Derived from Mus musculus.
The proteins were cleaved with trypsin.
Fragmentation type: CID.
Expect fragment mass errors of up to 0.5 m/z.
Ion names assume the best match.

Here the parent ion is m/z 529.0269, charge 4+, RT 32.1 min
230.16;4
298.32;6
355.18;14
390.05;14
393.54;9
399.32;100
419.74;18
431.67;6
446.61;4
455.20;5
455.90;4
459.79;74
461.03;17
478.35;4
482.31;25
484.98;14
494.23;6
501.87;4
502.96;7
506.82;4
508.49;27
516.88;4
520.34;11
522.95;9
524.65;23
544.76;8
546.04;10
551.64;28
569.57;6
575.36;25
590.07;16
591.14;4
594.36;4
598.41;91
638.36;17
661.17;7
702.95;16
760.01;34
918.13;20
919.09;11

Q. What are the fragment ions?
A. y4 390.05, y6 +EA 590.07, y7 +A 661.17, y9 +PC(+57.02) 918.13, y9++ 459.79, y10++ +K(+229.16) 638.36, y11++ +E 702.95, y12++ +N 760.01, y12+++ 506.82, y13+++ +L 544.76, b2 +(+229.16)-DH 482.31, b4++ +LN 355.18, b5++ +E 419.74, b6++ +K(+229.16) 598.41, b8+++ +PC(+57.02) 484.98, b9+++ +A 508.49, b10+++ +E 551.64, b11+++ +A 575.36, precursor-H2O++++ 524.65, y6 13C 591.14, y9 13C 919.09

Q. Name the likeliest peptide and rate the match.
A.
#1 (+229.16)-DHLNEK(+229.16)PC(+57.02)AEAGSAR, confident, 99%

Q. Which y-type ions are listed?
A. y4, y6, y7, y9, y10, y11, y12 and y13.

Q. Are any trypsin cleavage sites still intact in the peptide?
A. Count: 0.